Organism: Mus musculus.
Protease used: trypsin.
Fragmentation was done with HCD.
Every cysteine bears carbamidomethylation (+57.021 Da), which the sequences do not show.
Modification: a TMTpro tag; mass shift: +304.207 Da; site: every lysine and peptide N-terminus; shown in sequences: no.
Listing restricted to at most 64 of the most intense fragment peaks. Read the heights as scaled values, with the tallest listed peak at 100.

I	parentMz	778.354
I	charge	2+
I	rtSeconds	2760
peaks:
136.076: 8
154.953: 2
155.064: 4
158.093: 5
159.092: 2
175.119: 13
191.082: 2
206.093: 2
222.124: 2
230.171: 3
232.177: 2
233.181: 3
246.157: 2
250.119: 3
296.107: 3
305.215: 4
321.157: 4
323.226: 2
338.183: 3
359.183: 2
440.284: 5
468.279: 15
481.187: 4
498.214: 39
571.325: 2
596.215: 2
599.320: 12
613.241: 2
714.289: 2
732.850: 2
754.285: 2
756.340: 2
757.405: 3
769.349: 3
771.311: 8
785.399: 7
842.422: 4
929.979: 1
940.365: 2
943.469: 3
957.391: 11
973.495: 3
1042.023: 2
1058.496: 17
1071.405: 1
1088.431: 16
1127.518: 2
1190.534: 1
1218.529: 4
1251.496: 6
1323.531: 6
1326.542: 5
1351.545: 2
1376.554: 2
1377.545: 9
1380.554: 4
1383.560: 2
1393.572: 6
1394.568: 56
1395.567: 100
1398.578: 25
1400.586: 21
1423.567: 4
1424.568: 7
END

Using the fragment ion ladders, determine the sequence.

The precursor has m/z 778.354 and charge 2+, which gives a neutral mass of 1554.693 Da.

The y series is read from the C-terminus and starts from water plus a proton (19.018):
y1 175.119: +156.101 = R
y2 338.183: +163.064 = Y
y3 498.214: +160.031 = C(+57.02)
y4 613.241: +115.027 = D
y5 714.289: +101.048 = T
y6 771.311: +57.022 = G
y7 957.391: +186.080 = W
y8 1088.431: +131.040 = M
Step from the final y ion to the whole peptide (MH+): 467.27 = Y with the terminal +304.21

Reading from the N-terminal end, the b series starts at a proton (1.007):
b1 468.279: +467.272 = Y with the terminal +304.21
b2 599.320: +131.041 = M
b3 785.399: +186.079 = W
b4 842.422: +57.023 = G
b5 943.469: +101.047 = T
b6 1058.496: +115.027 = D
b7 1218.529: +160.033 = C(+57.02)
Taking water and the last b ion from MH+ leaves 319.16 = possibly R + Y

Record: peptide YMWGTDCYR, matched; mass 1554.692 Da, calculated.

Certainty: 0.99
Ion assignments:
498.21 → y3
1058.50 → b6
1088.43 → y8
468.28 → b1
175.12 → y1
599.32 → b2
957.39 → y7
771.31 → y6
136.08 → immonium Y
785.40 → b3
440.28 → a1
158.09 → y1-NH3
842.42 → b4
1218.53 → b7
321.16 → y2-NH3
305.22 → whole tag
481.19 → y3-NH3
943.47 → b5
338.18 → y2
769.35 → p-H2O²⁺
757.41 → a3
754.29 → y6-NH3
159.09 → immonium W
940.37 → y7-NH3
613.24 → y4
596.22 → y4-NH3
571.33 → a2
714.29 → y5
1190.53 → a7
1071.41 → y8-NH3